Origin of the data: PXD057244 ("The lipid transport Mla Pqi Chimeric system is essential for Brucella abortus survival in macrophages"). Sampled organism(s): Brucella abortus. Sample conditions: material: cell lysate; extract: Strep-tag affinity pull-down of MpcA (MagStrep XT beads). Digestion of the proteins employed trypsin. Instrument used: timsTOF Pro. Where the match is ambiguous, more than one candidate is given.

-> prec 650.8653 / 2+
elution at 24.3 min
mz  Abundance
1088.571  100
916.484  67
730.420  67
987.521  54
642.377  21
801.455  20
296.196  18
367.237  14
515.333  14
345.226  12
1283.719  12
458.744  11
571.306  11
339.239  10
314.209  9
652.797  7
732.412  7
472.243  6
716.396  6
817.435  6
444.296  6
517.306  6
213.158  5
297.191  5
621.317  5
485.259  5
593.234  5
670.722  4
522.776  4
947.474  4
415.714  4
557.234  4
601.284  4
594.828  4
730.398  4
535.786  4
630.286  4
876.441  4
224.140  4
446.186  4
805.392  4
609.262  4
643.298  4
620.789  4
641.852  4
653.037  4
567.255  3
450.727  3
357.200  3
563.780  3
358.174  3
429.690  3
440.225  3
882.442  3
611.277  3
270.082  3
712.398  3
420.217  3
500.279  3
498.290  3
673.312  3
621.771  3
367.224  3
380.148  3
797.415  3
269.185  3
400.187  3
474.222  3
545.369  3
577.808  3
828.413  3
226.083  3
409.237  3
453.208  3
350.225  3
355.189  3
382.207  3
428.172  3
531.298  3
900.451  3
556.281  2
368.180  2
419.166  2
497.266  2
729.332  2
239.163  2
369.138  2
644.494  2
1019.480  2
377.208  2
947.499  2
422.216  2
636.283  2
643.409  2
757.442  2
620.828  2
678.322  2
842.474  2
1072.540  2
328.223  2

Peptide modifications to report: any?
Yes, it bears deamidation on N5.

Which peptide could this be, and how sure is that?
1) LVTAN[Deamidated]ASQAVAVR	99%

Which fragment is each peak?
1088.571 (y11+), 916.484 (y9+), 730.420 (y7+), 987.521 (y10+), 801.455 (y8+), 296.196 (b3-H2O+), 367.237 (b4-H2O+), 515.333 (y5+), 345.226 (y3+), 458.744 (y9++), 571.306 (b6+), 314.209 (b3+), 444.296 (y4+), 213.158 (b2+), 485.259 (y10-H2O++), 535.786 (y11-H2O++), 641.852 (parent-H2O++), 357.200 (y7-NH3++), 358.174 (int ASQA), 712.398 (y7-H2O+), 500.279 (b5+)

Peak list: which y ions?
y3, y4, y5, y7, y8, y9, y10 and y11.

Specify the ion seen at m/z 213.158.
At m/z 213.158 the ion is b2+, which denotes the first 2 residues (LV), charge 1+.